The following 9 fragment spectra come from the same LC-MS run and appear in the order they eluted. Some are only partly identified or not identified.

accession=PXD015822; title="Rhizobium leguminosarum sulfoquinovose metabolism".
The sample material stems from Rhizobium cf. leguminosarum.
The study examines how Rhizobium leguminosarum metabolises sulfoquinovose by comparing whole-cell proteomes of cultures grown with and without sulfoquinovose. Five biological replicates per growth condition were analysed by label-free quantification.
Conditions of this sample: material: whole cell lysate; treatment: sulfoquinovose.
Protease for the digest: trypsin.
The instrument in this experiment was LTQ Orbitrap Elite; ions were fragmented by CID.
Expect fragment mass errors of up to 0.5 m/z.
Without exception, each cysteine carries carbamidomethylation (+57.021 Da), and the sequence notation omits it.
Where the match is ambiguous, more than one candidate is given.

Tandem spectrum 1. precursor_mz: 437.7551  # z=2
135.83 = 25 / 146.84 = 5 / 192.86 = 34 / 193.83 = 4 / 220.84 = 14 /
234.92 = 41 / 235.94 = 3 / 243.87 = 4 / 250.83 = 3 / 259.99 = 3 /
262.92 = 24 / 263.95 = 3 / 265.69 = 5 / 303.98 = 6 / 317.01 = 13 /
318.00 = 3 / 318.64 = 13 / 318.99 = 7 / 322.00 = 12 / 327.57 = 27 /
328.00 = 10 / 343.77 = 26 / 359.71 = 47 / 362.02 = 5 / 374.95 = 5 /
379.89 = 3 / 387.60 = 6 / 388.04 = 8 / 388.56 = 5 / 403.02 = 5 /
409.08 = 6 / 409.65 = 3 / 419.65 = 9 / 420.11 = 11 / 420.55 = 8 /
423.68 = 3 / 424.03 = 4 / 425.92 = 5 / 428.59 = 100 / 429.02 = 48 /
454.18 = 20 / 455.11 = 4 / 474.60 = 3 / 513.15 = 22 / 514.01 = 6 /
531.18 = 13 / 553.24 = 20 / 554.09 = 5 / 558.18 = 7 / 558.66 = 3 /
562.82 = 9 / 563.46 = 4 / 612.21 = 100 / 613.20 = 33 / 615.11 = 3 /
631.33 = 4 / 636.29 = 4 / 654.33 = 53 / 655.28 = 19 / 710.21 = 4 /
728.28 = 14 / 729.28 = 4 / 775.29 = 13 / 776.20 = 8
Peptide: unidentified

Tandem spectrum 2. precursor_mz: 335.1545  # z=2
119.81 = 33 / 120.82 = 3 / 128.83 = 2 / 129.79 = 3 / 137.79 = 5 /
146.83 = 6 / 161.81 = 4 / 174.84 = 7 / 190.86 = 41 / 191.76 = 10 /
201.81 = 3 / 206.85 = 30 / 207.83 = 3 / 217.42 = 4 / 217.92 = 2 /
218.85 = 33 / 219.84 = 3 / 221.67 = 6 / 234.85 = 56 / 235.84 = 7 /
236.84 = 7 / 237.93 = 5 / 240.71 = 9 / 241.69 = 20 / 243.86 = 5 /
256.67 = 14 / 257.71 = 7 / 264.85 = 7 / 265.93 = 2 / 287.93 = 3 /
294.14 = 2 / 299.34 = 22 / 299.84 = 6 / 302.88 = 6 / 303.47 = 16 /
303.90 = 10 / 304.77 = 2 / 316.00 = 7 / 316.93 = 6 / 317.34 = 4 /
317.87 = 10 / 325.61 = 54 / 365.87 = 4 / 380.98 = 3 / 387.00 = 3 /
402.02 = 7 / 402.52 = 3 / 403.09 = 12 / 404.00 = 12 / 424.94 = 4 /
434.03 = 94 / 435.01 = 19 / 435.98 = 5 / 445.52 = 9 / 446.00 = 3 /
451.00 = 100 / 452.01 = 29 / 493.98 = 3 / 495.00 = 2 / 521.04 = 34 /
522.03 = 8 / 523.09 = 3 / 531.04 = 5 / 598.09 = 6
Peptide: unidentified

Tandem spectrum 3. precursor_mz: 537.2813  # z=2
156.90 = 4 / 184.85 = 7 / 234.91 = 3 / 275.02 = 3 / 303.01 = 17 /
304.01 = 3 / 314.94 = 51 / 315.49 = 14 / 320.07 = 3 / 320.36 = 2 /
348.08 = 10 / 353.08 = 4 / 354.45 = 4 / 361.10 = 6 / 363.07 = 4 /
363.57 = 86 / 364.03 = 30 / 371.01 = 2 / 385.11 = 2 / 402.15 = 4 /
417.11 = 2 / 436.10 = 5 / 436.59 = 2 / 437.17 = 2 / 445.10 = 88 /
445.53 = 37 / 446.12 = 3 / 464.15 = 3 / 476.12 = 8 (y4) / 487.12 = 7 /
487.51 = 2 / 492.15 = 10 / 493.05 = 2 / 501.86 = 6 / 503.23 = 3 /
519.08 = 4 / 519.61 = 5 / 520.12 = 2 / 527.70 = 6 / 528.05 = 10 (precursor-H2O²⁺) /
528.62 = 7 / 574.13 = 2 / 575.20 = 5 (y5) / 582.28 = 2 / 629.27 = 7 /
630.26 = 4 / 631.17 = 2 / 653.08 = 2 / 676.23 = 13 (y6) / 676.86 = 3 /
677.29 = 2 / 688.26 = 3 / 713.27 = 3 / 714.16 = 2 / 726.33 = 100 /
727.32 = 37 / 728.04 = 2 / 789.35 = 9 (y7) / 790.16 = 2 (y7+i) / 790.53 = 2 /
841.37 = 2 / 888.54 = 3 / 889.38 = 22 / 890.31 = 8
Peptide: VGGALTVEDGR
Confidence: low, 55%

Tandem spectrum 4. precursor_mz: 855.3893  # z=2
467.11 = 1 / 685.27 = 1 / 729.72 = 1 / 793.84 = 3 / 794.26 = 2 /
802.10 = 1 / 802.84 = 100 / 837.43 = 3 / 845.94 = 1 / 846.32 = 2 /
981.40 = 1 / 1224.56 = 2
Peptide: unknown

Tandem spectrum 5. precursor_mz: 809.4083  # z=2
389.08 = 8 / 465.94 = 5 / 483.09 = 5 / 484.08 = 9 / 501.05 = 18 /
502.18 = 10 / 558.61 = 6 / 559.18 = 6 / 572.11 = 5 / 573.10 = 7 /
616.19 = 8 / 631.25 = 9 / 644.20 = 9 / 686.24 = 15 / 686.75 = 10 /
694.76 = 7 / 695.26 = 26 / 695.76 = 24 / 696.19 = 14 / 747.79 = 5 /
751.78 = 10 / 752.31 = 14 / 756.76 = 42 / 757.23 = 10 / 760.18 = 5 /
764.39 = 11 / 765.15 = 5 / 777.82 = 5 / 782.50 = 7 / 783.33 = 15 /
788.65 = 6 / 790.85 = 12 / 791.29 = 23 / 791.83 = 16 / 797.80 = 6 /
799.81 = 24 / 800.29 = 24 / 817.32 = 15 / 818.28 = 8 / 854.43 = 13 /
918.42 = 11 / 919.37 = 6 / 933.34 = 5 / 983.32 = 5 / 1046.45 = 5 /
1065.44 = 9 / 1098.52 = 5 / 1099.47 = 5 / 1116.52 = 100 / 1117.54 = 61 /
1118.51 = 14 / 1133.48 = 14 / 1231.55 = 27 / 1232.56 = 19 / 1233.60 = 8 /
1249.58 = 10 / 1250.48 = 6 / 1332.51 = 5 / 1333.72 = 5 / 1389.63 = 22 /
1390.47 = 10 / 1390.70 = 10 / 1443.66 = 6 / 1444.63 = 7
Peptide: no peptide assigned

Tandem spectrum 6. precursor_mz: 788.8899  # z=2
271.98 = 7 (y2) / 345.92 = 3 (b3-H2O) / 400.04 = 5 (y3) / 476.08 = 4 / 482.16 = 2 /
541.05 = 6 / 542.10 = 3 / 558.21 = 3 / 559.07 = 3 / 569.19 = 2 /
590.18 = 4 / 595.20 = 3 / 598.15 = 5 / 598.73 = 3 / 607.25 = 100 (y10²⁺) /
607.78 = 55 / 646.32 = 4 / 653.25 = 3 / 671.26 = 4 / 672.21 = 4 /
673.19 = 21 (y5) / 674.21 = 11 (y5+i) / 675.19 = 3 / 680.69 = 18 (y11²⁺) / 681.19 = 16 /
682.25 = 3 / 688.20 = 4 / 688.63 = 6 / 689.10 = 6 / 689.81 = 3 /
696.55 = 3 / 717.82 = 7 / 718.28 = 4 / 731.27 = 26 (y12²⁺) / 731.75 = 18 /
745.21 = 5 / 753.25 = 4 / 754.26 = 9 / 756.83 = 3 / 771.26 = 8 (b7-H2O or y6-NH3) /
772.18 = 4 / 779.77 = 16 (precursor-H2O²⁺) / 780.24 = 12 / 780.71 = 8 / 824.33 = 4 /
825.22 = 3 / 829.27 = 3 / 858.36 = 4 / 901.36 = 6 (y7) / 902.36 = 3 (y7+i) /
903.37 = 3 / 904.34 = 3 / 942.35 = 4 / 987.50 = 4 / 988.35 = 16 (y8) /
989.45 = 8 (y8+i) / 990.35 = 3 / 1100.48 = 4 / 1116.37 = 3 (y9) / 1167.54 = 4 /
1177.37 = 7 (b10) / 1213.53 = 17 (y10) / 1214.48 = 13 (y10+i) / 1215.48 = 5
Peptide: DTFPQSLDCLKPR
Confidence: fairly high, 95%

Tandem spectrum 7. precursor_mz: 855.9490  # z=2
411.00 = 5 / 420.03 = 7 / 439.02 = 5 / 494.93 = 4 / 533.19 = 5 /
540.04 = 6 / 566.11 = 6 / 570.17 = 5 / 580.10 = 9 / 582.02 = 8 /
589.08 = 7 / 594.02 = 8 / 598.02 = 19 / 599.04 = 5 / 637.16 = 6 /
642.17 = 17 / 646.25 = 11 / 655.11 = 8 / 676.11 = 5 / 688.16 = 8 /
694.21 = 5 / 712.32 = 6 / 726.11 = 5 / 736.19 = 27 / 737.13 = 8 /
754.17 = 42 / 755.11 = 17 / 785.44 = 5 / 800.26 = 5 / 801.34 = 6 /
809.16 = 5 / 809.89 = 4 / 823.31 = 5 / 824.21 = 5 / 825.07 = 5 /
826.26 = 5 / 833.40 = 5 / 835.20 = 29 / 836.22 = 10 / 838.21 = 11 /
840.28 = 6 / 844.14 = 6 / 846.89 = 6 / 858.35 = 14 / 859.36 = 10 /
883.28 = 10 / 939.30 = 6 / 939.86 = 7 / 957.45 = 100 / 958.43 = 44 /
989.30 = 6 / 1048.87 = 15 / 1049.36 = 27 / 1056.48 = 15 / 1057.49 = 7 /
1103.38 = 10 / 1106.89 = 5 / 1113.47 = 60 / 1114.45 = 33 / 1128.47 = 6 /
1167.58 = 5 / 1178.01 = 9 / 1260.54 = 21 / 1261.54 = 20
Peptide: unassigned

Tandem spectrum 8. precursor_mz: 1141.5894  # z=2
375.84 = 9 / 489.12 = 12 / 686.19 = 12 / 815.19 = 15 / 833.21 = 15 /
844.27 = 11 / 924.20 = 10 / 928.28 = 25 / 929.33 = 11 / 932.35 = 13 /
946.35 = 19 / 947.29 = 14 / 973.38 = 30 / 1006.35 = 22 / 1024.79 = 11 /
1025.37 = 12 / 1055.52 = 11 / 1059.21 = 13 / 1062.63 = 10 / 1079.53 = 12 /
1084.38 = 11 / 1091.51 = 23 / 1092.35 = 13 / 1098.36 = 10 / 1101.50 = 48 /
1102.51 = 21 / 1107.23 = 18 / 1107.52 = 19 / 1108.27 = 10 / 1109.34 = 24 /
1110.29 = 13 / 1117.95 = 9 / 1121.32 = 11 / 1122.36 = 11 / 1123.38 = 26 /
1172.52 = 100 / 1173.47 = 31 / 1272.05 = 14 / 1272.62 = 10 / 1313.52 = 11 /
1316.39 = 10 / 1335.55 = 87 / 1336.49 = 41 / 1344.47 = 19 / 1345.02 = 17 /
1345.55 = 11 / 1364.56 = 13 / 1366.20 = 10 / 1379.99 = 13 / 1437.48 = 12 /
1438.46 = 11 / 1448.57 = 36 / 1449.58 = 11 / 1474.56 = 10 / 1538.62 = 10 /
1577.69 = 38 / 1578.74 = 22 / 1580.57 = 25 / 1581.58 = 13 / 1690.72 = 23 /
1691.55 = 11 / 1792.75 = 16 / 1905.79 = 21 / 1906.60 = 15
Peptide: unassigned

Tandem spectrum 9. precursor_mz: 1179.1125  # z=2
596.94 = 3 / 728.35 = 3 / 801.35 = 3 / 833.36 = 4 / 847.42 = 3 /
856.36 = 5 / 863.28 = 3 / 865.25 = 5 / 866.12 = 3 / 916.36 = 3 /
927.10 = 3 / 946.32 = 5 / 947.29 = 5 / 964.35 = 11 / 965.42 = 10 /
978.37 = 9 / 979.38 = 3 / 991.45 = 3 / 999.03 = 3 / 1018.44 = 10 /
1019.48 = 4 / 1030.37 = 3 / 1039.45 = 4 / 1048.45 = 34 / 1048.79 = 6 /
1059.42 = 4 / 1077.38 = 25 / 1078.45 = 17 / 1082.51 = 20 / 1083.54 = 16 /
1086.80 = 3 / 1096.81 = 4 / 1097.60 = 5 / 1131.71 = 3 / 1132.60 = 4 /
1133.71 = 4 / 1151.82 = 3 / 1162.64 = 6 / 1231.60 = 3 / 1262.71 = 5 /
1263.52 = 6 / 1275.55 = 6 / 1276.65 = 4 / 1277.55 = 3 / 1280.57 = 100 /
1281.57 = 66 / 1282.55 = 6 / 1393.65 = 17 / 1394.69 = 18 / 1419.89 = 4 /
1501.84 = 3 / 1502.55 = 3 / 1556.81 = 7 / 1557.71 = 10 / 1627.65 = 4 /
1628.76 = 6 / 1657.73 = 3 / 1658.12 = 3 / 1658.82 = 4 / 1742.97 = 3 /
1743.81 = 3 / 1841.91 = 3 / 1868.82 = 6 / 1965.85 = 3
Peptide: no reliable match